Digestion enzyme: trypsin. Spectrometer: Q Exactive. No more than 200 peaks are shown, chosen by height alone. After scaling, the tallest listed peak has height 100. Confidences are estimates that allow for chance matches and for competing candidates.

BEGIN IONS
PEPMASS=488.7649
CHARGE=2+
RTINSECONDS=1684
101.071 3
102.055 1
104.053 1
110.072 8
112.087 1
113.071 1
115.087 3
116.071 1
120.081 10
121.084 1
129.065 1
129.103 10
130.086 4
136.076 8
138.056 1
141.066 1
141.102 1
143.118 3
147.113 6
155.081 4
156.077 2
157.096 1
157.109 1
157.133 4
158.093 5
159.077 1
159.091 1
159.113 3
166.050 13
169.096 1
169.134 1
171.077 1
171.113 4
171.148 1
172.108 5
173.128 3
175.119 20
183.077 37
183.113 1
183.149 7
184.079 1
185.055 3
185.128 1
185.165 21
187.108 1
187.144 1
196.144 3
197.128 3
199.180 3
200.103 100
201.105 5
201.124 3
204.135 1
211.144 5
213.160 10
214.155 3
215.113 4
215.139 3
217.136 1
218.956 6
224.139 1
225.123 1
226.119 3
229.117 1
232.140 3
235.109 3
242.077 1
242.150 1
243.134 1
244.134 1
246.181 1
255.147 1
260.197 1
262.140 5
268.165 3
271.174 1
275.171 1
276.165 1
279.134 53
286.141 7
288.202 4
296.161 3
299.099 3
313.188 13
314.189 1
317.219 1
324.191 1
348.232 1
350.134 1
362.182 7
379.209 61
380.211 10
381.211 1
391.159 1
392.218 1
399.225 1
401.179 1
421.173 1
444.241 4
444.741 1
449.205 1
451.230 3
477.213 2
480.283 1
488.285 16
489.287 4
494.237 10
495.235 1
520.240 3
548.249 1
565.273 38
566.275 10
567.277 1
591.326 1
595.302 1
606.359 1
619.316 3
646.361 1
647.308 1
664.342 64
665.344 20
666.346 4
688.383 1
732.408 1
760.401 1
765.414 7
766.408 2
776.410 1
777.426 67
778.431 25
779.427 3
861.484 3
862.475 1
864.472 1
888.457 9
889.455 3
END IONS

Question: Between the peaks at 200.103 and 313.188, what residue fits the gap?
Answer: Gap of 113.085 observed, consistent with residue mass 113.084 for leucine or isoleucine (L/I).

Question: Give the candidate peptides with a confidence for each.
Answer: AQIVADFGR - 99%

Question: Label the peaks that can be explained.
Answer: y1 (175.119), y2 (232.140), y3 (379.209), y4 (494.237), y5 (565.273), y6 (664.342), y7 (777.426), b2 (200.103), b3 (313.188), y1-H2O (157.109), y1-NH3 (158.093), y2-NH3 (215.113), y3-NH3 (362.182), y4-NH3 (477.213), y5-NH3 (548.249), y7-NH3 (760.401), y8-NH3 (888.457), y8-H2O++ (444.241), b2-NH3 (183.077), b3-NH3 (296.161), a2 (172.108), VA-CO internal (143.118), VA internal (171.113), IV-CO internal (185.165), IV internal (213.160), QI-CO internal (214.155), QI internal (242.150), VAD internal (286.141), ADFG internal (391.159), IVAD internal (399.225), immonium Q (101.071), immonium R-NH3 (112.087), immonium F (120.081), immonium F isotope (121.084), b2-NH3 isotope (184.079), b2 isotope (201.105), b3 isotope (314.189), y3 isotope (380.211), y3 2nd isotope (381.211), y8-H2O++ isotope (444.741), y4 isotope (495.235), y5 isotope (566.275), y5 2nd isotope (567.277), y6 isotope (665.344), y6 2nd isotope (666.346), y7 isotope (778.431), y8-NH3 isotope (889.455)

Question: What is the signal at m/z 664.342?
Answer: m/z 664.342: y6, the last 6 residues (VADFGR), charge 1+.

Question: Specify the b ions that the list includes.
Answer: b2 and b3.

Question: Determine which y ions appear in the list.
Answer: y1, y2, y3, y4, y5, y6 and y7.

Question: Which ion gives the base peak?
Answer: m/z 200.103, ion b2, the first 2 residues (AQ), charge 1+.